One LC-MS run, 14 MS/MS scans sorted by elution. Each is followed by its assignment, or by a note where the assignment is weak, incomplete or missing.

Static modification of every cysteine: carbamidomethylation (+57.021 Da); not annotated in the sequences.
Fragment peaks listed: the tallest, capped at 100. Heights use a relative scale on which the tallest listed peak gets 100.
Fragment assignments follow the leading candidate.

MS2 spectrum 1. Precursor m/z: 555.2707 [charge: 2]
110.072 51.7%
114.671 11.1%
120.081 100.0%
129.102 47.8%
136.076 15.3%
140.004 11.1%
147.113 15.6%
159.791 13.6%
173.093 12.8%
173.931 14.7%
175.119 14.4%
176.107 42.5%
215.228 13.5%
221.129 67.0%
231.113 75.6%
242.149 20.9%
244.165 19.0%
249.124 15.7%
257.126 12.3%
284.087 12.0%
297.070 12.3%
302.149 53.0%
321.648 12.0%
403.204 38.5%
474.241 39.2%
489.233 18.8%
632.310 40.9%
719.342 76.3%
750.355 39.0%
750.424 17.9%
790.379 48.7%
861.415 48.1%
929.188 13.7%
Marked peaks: Imm-F (120.081); int TA (173.093); y1 (175.119); a2 (221.129); b2-H2O (231.113); b2 (249.124); int AAGG (257.126); b3-H2O (302.149); y5 (403.204); y6 (474.241); y8 (632.310); y9 (719.342); y10 (790.379); y11 (861.415)
Proposed sequence: FTAASSAAGGGGR
Confidence: 99%
Next best: none found
Mods: none; Error: +0.6 ppm; Cleavages seen: 7 of 12; Order taken from the database: F1-T2, S6-A7

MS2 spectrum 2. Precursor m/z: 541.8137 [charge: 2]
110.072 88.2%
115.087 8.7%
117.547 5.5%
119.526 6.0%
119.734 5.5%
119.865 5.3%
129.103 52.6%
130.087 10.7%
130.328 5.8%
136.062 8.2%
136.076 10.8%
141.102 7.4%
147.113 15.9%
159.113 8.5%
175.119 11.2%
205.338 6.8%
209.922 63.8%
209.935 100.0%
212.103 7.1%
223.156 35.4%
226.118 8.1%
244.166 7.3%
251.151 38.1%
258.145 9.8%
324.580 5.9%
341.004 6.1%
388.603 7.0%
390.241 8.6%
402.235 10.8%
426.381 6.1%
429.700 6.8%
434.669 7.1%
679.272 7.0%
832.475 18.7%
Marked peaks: -
Proposed sequence: unassigned

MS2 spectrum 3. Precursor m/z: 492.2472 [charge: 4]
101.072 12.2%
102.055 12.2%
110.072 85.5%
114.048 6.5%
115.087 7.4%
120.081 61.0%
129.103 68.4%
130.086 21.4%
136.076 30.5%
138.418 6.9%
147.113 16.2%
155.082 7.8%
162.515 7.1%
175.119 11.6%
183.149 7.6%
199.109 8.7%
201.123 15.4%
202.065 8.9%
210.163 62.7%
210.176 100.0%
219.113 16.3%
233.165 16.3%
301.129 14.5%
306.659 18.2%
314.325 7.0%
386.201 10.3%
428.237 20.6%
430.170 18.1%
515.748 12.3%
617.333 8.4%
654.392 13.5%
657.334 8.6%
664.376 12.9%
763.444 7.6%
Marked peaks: -
Proposed sequence: no confident match

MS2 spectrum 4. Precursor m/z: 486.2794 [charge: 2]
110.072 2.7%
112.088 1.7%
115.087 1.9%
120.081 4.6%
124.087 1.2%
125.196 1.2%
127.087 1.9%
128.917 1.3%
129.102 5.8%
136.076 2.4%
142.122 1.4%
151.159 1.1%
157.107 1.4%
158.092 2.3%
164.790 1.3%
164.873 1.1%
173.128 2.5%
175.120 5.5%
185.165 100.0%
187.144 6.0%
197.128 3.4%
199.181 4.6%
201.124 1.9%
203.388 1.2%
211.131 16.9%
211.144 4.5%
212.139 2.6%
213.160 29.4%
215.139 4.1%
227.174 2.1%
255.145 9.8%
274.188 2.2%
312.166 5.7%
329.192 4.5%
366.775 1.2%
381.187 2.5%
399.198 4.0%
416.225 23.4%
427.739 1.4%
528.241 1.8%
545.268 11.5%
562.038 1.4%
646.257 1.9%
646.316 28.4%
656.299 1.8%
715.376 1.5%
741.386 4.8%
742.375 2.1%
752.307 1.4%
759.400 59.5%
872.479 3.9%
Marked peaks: Imm-R-NH3 (112.088); y1-H2O (157.107); y1-NH3 (158.092); y1 (175.120); a2 (185.165); int LT-CO (187.144); int LT-H2O (197.128); int IL-CO (199.181); b2 (213.160); int LT (215.139); int IL (227.174); y2-NH3 (255.145); y3-NH3 (312.166); y3 (329.192); y4-NH3 (399.198); y4 (416.225); y8-H2O^2+ (427.739); y5-NH3 (528.241); y5 (545.268); y6 (646.316); y7-H2O (741.386); y7-NH3 (742.375); y7 (759.400); y8 (872.479)
Proposed sequence: VILTESGPR
Confidence: 85%
Next best: IVLTESGPR (prob. 10%)
Different peptides fit this precursor.
Mods: none; Error: -0.5 ppm; Cleavages seen: 7 of 8; Order taken from the database: G7-P8

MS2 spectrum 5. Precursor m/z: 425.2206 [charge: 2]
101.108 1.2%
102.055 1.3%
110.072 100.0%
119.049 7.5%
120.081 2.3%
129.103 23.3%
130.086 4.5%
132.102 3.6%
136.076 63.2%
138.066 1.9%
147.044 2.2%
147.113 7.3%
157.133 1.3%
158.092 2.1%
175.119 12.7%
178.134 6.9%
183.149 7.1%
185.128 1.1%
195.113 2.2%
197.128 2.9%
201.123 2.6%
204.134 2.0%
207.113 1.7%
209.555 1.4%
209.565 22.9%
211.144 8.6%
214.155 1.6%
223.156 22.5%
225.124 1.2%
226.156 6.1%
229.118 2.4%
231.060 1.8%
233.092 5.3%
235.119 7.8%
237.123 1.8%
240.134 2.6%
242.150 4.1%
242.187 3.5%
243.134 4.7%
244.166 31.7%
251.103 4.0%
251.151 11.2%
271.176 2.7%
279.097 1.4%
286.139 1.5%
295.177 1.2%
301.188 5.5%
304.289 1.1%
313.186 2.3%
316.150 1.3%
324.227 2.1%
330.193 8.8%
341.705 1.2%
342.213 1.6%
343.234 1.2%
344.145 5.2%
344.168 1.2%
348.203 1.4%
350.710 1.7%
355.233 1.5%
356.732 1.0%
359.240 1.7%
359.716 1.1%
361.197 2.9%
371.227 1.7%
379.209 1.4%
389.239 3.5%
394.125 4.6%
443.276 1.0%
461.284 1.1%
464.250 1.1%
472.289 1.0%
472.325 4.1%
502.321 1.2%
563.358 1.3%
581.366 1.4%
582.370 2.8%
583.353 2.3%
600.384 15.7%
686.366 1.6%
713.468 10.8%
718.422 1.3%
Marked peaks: -
Proposed sequence: none found

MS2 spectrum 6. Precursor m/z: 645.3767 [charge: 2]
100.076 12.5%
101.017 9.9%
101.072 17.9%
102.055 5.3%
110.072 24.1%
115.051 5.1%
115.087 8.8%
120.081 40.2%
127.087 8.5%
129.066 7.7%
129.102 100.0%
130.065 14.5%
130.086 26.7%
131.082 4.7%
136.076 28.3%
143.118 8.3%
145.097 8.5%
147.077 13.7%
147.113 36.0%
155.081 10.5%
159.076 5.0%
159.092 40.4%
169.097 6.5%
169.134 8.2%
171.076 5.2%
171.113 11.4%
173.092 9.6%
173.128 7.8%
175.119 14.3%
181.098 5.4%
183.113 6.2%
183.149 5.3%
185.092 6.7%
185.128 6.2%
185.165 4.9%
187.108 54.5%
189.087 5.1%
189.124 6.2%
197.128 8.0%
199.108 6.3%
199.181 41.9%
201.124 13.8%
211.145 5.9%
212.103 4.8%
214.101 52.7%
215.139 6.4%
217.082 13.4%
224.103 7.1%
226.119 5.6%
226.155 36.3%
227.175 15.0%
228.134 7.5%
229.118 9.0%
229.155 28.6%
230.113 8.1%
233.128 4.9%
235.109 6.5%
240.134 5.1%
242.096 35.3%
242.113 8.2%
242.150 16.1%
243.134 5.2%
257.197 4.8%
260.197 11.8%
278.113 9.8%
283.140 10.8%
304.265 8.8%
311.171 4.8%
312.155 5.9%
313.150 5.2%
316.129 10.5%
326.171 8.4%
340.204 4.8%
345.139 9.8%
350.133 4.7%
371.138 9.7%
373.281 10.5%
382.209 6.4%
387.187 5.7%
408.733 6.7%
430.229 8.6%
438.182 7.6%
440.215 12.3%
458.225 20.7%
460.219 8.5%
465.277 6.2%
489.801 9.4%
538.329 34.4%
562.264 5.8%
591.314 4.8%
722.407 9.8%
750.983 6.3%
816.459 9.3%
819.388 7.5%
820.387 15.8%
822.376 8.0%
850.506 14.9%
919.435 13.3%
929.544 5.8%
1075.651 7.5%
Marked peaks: y1-H2O (129.102); y1-NH3 (130.086); Imm-Y (136.076); y1 (147.113); a2 (187.108); y2 (260.197); b3 (312.155); y3 (373.281); y8^2+ (489.801); y9^2+ (538.329); y6 (722.407); y7 (850.506); y9 (1075.651)
Proposed sequence: DVPKKYADLIK
Confidence: 95%
Next best: none found
Mods: none; Error: -0.2 ppm; Cleavages seen: 7 of 10; Order taken from the database: D1-V2, Y6-D8

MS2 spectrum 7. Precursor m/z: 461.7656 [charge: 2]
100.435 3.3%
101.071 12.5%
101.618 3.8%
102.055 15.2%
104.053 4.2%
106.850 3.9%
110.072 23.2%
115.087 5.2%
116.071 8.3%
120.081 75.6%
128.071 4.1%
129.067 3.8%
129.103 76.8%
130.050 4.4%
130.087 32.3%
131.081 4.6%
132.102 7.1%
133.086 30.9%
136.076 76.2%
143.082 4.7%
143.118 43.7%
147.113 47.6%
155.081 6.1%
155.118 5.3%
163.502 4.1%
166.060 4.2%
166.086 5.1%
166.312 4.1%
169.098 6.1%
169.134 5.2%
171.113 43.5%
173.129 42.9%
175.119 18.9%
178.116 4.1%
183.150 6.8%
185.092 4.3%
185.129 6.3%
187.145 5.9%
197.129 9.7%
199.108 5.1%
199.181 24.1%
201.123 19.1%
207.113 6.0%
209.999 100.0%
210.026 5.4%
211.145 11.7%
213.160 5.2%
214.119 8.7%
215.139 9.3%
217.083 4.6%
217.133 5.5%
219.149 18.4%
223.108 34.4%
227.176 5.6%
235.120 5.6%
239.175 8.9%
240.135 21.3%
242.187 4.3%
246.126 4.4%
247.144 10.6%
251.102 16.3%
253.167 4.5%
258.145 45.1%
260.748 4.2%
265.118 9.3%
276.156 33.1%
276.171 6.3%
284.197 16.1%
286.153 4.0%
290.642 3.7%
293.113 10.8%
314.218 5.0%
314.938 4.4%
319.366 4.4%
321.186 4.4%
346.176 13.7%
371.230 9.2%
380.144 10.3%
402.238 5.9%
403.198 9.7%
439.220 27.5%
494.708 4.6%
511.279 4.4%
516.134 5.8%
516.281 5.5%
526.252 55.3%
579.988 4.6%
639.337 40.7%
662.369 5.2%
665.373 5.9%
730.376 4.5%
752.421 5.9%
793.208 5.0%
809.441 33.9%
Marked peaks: Imm-E (102.055); y1-H2O (129.103); y1-NH3 (130.087); Imm-Y (136.076); a2 (143.118); y1 (147.113); b2 (171.113); y2-H2O (258.145); y2 (276.156); b3 (284.197); int GILS (371.230); int SYE (380.144); y3 (439.220); y4 (526.252); y5 (639.337); y6 (752.421); y7 (809.441)
Proposed sequence: IGILSYEK
Confidence: 98%
Next best: none found
Mods: none; Error: -0.5 ppm; Cleavages seen: 7 of 7; Order taken from the database: none

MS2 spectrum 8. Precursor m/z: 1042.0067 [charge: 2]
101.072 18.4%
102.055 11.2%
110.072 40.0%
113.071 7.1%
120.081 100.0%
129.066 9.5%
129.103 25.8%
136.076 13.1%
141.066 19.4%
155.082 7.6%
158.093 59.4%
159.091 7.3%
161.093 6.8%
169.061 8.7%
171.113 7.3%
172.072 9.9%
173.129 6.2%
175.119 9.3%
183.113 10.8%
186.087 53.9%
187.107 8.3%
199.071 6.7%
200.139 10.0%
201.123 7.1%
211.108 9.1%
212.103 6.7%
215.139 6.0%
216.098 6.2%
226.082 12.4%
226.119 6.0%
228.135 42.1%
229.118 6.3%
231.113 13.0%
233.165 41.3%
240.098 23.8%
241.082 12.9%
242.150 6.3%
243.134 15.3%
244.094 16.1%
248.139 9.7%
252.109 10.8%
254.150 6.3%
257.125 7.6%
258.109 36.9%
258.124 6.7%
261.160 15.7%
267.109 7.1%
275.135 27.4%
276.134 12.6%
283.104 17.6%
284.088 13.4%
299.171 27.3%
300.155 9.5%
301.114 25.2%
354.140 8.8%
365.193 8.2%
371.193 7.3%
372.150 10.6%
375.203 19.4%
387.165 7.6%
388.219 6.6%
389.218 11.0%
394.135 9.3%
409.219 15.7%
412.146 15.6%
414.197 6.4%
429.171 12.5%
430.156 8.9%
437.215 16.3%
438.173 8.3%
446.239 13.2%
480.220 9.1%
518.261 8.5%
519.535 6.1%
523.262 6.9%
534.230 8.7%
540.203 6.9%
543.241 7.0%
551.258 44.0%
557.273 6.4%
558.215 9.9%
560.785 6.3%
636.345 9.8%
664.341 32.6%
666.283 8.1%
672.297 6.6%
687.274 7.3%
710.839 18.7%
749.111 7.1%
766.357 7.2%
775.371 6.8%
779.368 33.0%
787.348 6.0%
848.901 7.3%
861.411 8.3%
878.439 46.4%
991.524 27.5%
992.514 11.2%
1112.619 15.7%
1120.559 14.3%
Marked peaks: -
Proposed sequence: unknown

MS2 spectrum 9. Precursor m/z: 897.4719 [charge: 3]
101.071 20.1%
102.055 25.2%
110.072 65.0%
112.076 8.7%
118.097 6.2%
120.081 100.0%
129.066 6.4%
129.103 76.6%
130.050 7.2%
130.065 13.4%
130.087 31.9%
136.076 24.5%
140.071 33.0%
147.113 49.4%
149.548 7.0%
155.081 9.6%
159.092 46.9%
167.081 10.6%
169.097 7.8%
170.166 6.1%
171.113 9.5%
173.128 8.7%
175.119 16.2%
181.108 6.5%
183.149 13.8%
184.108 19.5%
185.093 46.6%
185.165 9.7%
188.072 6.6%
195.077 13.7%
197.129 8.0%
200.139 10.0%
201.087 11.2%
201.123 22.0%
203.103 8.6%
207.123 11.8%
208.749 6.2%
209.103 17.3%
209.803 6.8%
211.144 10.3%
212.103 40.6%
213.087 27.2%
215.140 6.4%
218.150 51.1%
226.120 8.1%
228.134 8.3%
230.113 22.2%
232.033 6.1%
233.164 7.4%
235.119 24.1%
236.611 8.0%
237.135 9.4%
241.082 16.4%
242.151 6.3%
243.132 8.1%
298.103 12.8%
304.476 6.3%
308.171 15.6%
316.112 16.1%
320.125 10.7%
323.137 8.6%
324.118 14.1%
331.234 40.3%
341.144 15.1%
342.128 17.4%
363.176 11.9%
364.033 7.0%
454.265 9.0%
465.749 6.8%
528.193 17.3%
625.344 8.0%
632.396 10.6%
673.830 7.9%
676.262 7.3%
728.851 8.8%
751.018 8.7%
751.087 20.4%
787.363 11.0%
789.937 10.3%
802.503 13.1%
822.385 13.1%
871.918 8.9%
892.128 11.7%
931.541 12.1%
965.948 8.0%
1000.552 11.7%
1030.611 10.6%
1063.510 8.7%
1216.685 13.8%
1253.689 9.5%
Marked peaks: a1 (101.071); Imm-E (102.055); Imm-H (110.072); Imm-F (120.081); y1-H2O (129.103); y1-NH3 (130.087); y1 (147.113); Imm-W (159.092); int AP (169.097); int GL (171.113); int HA-CO (181.108); int TT-H2O (185.093); int LT-H2O (197.129); y2-H2O (200.139); y2-NH3 (201.123); int TT (203.103); int PH-CO (207.123); int HA (209.103); b2-H2O (212.103); b2-NH3 (213.087); int LT (215.140); y2 (218.150); b2 (230.113); int PH (235.119); int VH (237.135); int EEG-H2O (298.103); int VHA (308.171); int EEG (316.112); y3 (331.234); b3-H2O (341.144); b3-NH3 (342.128); int PHQ (363.176); b5-NH3 (528.193); y6 (632.396); b12^2+ (673.830); b13-H2O^2+ (728.851); b7-H2O (787.363); y14^2+ (789.937); y8 (802.503); b14-NH3^2+ (822.385); b15-NH3^2+ (871.918); y9 (931.541); y10 (1030.611); y11 (1216.685)
Proposed sequence: QTEEGFLVHAPHQWVEGLTTVLAK
Confidence: 90%
Next best: none found
Mods: none; Error: +2.8 ppm; Cleavages seen: 11 of 23; Order taken from the database: Q1-T2, E3-A10, P11-H12, G17-L18, T19-V21

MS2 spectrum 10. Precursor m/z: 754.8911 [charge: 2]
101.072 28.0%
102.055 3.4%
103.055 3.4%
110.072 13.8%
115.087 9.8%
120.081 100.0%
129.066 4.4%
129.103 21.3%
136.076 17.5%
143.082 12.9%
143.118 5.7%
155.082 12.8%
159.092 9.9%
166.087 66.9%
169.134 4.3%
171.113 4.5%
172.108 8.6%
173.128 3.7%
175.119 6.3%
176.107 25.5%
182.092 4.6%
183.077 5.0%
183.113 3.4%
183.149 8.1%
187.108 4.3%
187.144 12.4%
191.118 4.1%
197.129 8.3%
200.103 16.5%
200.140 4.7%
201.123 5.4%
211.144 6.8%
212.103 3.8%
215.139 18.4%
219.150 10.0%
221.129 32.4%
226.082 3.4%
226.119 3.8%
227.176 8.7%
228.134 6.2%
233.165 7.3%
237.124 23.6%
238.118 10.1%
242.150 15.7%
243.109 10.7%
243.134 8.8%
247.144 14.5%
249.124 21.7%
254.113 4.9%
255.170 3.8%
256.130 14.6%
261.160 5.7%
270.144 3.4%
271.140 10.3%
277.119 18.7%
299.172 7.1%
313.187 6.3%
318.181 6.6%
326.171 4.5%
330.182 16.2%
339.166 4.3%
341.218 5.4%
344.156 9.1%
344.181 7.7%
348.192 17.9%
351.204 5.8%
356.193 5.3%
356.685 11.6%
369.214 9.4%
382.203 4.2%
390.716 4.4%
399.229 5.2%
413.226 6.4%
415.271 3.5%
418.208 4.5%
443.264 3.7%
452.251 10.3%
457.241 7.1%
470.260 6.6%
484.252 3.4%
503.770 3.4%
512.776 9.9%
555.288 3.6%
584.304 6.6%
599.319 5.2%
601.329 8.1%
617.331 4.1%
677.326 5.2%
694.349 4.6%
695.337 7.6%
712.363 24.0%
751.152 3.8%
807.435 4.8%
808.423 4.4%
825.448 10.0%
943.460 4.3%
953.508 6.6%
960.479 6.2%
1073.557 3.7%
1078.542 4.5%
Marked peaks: -
Proposed sequence: none found

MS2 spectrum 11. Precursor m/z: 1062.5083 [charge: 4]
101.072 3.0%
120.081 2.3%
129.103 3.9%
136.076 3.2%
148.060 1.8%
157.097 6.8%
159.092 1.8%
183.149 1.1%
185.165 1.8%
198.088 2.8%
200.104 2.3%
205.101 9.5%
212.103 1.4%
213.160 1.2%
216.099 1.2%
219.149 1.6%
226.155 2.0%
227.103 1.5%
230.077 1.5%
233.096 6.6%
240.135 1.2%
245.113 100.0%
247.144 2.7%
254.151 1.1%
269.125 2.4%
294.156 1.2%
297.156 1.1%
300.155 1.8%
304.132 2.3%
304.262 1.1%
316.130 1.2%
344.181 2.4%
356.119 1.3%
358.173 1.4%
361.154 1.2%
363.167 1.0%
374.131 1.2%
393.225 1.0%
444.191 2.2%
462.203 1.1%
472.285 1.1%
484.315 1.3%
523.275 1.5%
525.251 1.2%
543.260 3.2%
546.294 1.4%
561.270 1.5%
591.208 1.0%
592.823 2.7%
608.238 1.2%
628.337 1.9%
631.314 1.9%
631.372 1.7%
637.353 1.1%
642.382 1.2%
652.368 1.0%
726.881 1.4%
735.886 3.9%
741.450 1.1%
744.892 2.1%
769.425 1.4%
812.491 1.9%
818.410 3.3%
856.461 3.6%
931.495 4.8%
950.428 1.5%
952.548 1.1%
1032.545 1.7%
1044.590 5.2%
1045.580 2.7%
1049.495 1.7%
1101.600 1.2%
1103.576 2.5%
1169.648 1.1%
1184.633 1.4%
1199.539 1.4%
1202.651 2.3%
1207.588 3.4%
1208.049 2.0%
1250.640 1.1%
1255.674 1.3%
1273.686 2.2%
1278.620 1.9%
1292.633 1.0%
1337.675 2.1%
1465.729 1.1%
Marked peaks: -
Proposed sequence: unknown

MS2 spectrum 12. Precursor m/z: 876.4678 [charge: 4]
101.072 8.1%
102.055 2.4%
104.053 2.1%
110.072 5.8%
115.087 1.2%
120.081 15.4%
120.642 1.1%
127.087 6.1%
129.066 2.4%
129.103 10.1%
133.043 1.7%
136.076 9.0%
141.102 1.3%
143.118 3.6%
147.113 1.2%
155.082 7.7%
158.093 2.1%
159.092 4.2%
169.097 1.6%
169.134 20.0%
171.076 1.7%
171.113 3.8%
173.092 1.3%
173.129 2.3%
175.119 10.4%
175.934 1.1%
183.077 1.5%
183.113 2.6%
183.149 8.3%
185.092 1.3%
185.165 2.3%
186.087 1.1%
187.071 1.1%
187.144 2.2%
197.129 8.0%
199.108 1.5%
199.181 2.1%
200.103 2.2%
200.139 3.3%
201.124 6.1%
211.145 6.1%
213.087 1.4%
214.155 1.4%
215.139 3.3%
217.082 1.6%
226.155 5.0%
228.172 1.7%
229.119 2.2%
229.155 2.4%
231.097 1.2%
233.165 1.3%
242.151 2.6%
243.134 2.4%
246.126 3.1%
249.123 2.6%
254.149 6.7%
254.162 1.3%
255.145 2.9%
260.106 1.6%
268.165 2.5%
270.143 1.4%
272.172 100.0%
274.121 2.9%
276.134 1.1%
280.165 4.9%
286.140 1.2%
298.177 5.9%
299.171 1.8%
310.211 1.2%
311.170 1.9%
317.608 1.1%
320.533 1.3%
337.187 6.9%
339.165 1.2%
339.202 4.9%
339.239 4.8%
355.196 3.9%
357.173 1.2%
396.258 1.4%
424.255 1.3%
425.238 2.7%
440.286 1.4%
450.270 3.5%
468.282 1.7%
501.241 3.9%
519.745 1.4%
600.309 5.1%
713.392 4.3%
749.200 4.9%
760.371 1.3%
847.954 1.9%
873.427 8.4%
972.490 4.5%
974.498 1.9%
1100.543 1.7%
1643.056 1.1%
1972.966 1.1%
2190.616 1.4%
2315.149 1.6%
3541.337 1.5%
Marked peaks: Imm-Q (101.072); Imm-E (102.055); Imm-H (110.072); Imm-F (120.081); int GP-CO (127.087); int GA (129.066); Imm-C(cam) (133.043); Imm-Y (136.076); a2 (143.118); int GP (155.082); y1-NH3 (158.093); int PV-CO (169.134); b2 (171.113); int VT-CO (173.129); y1 (175.119); int VT-H2O (183.113); int PL-CO (183.149); int DP-CO (185.092); int PV (197.129); int TP (199.108); int AQ (200.103); int VT (201.124); int PL (211.145); int DP (213.087); int LQ-CO (214.155); int KP (226.155); int VK (228.172); int DL (229.119); int LQ (242.151); int CL-CO (246.126); int GPV (254.149); y2-H2O (254.162); y2-NH3 (255.145); int VC (260.106); b3 (268.165); y2 (272.172); int CL (274.121); int QF (276.134); int PVT-H2O (280.165); int DLG (286.140); int PVT (298.177); int AQV (299.171); int PLV (310.211); int PLQ (339.202); int KPL (339.239); int GPVT (355.196); int PLVD (425.238); a5 (440.286); b5-H2O (450.270); b5 (468.282); y4 (501.241); y5 (600.309); y6 (713.392); y7 (873.427); y8 (972.490); y9 (1100.543)
Proposed sequence: IGPVTPLQFYQEHVKPLVDLGAQVCLVNDPR
Confidence: 90%
Next best: none found
Mods: only the fixed ones; Error: -0.6 ppm; Cleavages seen: 11 of 30; Order taken from the database: I1-G2, V4-T5, P6-A22, N28-D29

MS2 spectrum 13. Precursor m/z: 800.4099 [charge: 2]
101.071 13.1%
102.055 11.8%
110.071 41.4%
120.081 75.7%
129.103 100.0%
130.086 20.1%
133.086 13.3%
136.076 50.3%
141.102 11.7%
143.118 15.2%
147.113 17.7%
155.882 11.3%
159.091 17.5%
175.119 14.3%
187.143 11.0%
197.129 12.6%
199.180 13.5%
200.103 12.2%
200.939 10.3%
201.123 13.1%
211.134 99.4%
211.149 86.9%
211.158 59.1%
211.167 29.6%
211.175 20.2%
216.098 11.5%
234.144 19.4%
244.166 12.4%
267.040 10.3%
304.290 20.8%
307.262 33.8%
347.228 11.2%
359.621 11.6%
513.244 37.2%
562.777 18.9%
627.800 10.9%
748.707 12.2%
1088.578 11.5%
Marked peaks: -
Proposed sequence: unidentified

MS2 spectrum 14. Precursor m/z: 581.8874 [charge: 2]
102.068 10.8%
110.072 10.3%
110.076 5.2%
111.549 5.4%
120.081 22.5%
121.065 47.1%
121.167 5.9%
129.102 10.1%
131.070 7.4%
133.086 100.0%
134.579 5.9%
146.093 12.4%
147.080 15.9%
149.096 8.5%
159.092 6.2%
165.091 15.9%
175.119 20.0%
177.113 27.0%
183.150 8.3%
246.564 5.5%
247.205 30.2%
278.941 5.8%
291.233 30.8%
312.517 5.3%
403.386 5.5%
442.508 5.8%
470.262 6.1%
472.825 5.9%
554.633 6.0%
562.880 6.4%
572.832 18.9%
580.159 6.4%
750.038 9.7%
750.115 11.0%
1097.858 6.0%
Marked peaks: -
Proposed sequence: not identified

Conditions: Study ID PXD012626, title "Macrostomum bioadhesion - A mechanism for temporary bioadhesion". Taxonomy: Macrostomum lignano. Sample conditions: strain: DV1. Digest: trypsin. Recorded with HCD fragmentation (instrument: Q Exactive).